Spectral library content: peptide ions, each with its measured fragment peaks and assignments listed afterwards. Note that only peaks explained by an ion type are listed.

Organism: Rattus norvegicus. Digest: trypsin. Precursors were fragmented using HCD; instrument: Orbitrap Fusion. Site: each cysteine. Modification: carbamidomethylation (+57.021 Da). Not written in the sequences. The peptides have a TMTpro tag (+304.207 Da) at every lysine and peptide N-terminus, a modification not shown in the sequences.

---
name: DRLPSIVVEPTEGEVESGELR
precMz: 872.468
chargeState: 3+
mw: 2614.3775
peaks:
  - [171.113, 10, "int(PT-28)"]
  - [175.119, 30, "y1"]
  - [181.097, 9, "int(PT-18)"]
  - [187.071, 6, "int(EG)"]
  - [199.108, 12, "int(PT)"]
  - [229.118, 7, "int(VE)"]
  - [231.097, 6, "int(TE)"]
  - [271.176, 8, "y2-17"]
  - [288.203, 50, "y2"]
  - [288.675, 12, "b2^2+"]
  - [420.241, 11, "b1"]
  - [437.259, 15, "b5^2+"]
  - [474.267, 7, "y4"]
  - [493.801, 39, "b6^2+"]
  - [514.214, 11, "int(PTEGE)"]
  - [543.335, 100, "b7^2+"]
  - [561.299, 38, "y5"]
  - [592.869, 71, "b8^2+"]
  - [651.812, 11, "y12^2+"]
  - [657.391, 97, "b9^2+"]
  - [672.400, 14, "b3-17"]
  - [690.341, 25, "y6"]
  - [705.917, 9, "b10^2+"]
  - [756.440, 6, "b11^2+"]
  - [789.410, 36, "y7"]
  - [820.962, 9, "b12^2+"]
  - [849.473, 9, "b13^2+"]
  - [856.485, 8, "b5-17"]
  - [866.463, 6, "precursor-18^3+"]
  - [913.993, 14, "b14^2+"]
  - [918.452, 10, "y8"]
  - [958.599, 12, "a6"]
  - [969.569, 9, "b6-17"]
  - [975.473, 60, "y9"]
  - [986.595, 14, "b6"]
  - [1057.669, 16, "a7"]
  - [1085.663, 22, "b7"]
  - [1086.504, 6, "y10-18"]
  - [1098.578, 16, "y20^2+"]
  - [1104.516, 29, "y10"]
  - [1156.736, 16, "a8"]
  - [1184.732, 15, "b8"]
  - [1205.563, 26, "y11"]
  - [1284.606, 8, "y12-18"]
  - [1285.780, 20, "a9"]
  - [1302.617, 95, "y12"]
  - [1313.774, 27, "b9"]
  - [1413.648, 8, "y13-18"]
  - [1431.659, 19, "y13"]
  - [1530.727, 12, "y14"]
Assignment confidence: 0.99

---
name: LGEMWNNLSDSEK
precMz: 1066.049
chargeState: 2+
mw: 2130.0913
peaks:
  - [305.214, 55, "intact tag"]
  - [390.304, 18, "a1"]
  - [418.299, 31, "b1"]
  - [451.320, 100, "y1"]
  - [475.320, 12, "b2"]
  - [562.352, 11, "y2-18"]
  - [576.368, 6, "a3"]
  - [580.363, 5, "y2"]
  - [604.362, 34, "b3"]
  - [667.395, 32, "y3"]
  - [707.408, 5, "a4"]
  - [735.403, 23, "b4"]
  - [782.422, 8, "y4"]
  - [869.454, 18, "y5"]
  - [893.487, 6, "a5"]
  - [921.483, 8, "b5"]
  - [982.537, 5, "y6"]
  - [1035.526, 10, "b6"]
  - [1057.541, 3, "precursor-17^2+"]
  - [1096.580, 6, "y7"]
  - [1149.568, 10, "b7"]
  - [1210.623, 7, "y8"]
  - [1262.652, 4, "b8"]
Assignment confidence: 0.99

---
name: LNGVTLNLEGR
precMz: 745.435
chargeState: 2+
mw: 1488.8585
peaks:
  - [157.108, 10, "y1-18"]
  - [158.092, 16, "y1-17"]
  - [175.119, 48, "y1"]
  - [215.114, 13, "y2-17"]
  - [232.140, 100, "y2"]
  - [305.214, 41, "intact tag"]
  - [329.182, 15, "int(TLN)"]
  - [344.156, 8, "y3-17"]
  - [361.183, 9, "y3"]
  - [390.303, 32, "a1"]
  - [418.298, 55, "b1"]
  - [474.267, 12, "y4"]
  - [532.342, 12, "b2"]
  - [571.283, 11, "y5-17"]
  - [588.309, 8, "y5"]
  - [589.363, 22, "b3"]
  - [660.435, 16, "a4"]
  - [688.431, 28, "b4"]
  - [701.393, 10, "y6"]
  - [736.930, 9, "precursor-17^2+"]
  - [771.467, 14, "b5-18"]
  - [789.478, 22, "b5"]
  - [802.442, 12, "y7"]
  - [902.561, 9, "b6"]
  - [958.531, 11, "y9"]
  - [1055.548, 11, "y10-17"]
  - [1072.574, 13, "y10"]
Assignment confidence: 0.99

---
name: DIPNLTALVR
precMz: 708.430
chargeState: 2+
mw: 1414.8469
peaks:
  - [158.092, 4, "y1-17"]
  - [175.119, 44, "y1"]
  - [212.103, 11, "int(PN)"]
  - [257.161, 7, "y2-17"]
  - [274.187, 5, "y2"]
  - [305.214, 15, "intact tag"]
  - [325.187, 15, "int(IPN)"]
  - [387.271, 5, "y3"]
  - [420.241, 65, "b1"]
  - [426.235, 6, "int(PNLT)"]
  - [458.308, 8, "y4"]
  - [497.271, 7, "int(PNLTA)"]
  - [505.330, 6, "a2"]
  - [533.325, 36, "b2"]
  - [610.356, 11, "int(PNLTAL)"]
  - [672.440, 4, "y6"]
  - [744.421, 23, "b4"]
  - [769.457, 4, "y7-17"]
  - [857.505, 6, "b5"]
  - [883.535, 41, "y8"]
  - [978.610, 4, "y9-18"]
  - [979.598, 3, "y9-17"]
  - [996.619, 100, "y9"]
  - [1029.589, 7, "b7"]
Assignment confidence: 0.99

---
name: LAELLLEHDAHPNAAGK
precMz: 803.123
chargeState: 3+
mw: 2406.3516
peaks:
  - [305.214, 53, "intact tag"]
  - [324.130, 14, "int(HDA)"]
  - [382.136, 14, "int(EHD)"]
  - [390.303, 21, "a1"]
  - [418.298, 49, "b1"]
  - [451.320, 100, "y1"]
  - [489.335, 17, "b2"]
  - [508.341, 36, "y2"]
  - [579.378, 28, "y3"]
  - [618.378, 33, "b3"]
  - [650.415, 21, "y4"]
  - [669.883, 62, "b9^2+"]
  - [670.384, 70, "b9^2+ M+1"]
  - [705.400, 28, "b10^2+"]
  - [705.903, 28, "b10^2+ M+1"]
  - [731.462, 43, "b4"]
  - [764.458, 15, "y5"]
  - [844.546, 43, "b5"]
  - [861.511, 92, "y6"]
  - [957.629, 21, "b6"]
  - [1086.671, 23, "b7"]
  - [1338.756, 13, "b9"]
Assignment confidence: 0.99